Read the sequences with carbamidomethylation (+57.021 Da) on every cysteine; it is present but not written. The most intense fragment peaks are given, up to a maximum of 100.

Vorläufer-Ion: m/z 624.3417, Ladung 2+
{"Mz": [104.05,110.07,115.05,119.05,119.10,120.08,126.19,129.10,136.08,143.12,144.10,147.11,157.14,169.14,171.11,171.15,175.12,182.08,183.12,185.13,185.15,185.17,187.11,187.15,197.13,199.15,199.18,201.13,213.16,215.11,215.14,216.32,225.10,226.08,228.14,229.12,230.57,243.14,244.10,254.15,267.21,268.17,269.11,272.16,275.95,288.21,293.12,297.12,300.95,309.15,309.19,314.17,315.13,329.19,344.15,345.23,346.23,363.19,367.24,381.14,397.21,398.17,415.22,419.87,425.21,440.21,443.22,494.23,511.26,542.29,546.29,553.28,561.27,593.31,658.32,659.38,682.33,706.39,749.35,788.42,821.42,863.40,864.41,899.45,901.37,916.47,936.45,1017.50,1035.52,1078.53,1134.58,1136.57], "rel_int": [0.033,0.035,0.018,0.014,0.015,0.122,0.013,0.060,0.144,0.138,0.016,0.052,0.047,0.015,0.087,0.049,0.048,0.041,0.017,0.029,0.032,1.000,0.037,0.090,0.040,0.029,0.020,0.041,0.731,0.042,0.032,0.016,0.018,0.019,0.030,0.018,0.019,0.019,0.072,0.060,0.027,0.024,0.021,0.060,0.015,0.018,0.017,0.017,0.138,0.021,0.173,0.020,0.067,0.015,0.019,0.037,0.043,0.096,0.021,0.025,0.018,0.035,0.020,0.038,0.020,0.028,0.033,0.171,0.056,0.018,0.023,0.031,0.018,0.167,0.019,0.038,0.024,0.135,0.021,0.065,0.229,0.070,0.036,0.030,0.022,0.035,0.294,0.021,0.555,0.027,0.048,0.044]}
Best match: IVVDN(deam)IVMSEK
Posterior probability: 99%
Bond coverage: 9 of 10; Residues the ladder does not order: S9-E10
Annotation:
y1+ +K: 147.11
y3+ +SE: 363.19
y4+ +M: 494.23
y5+ +V: 593.31
y6+ +I: 706.39
y7+ +N(deam): 821.42
y8+ +D: 936.45
y9+ +V: 1035.52
y10+ +V: 1134.58
b2+ +IV: 213.16
b5+ +VDN(deam): 542.29
y1-H2O+: 129.10
y9-H2O+: 1017.50
a2+: 185.17
int. VV-CO: 171.15
int. VD-CO: 187.11
int. VV: 199.15
int. N(deam)I-CO: 201.13
int. VD: 215.11
int. N(deam)I: 229.12
int. VVD: 314.17
int. DN(deam)I: 344.15
int. VDN(deam)I: 443.22
imm M: 104.05

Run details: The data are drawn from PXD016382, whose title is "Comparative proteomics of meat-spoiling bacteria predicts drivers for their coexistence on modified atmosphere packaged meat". Recorded for this sample: material: bacterial cells; medium: meat simulation medium; time: exponential growth phase. Proteolytic enzyme: trypsin. Tandem mass spectra were obtained on Q Exactive HF-X by means of HCD fragmentation.